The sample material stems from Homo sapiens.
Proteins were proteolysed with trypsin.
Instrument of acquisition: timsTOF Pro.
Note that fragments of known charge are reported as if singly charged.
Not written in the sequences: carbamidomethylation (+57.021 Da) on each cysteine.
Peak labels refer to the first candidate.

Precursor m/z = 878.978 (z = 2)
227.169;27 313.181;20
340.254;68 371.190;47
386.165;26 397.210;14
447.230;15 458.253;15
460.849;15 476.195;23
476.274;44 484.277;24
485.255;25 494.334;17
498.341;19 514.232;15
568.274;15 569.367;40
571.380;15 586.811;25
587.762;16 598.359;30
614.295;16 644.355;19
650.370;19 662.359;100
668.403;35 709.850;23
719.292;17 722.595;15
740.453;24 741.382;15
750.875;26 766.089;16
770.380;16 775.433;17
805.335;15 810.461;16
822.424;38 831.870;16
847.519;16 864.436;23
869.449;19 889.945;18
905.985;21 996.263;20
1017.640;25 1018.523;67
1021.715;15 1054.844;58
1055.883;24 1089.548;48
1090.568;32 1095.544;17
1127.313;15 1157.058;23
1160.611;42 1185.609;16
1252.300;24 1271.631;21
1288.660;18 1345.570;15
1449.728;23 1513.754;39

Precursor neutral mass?
Applying (m/z − 1.00728) × 2 yields 1755.941 Da.

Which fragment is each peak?
* 476.274 = y_4
* 662.359 = y_5
* 775.433 = y_6
* 1018.523 = y_8
* 1089.548 = y_9
* 1160.611 = y_10
* 1288.660 = y_11
* 822.424 = y_14++
* 340.254 = b_3
* 668.403 = b_6
* 458.253 = y_4-H2O
* 1271.631 = y_11-NH3
* 1513.754 = y_13-NH3
* 484.277 = int(LLEQ)

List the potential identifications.
LLLEQAANEIWESIK
Estimated confidence: 0.99
Close rivals: nothing close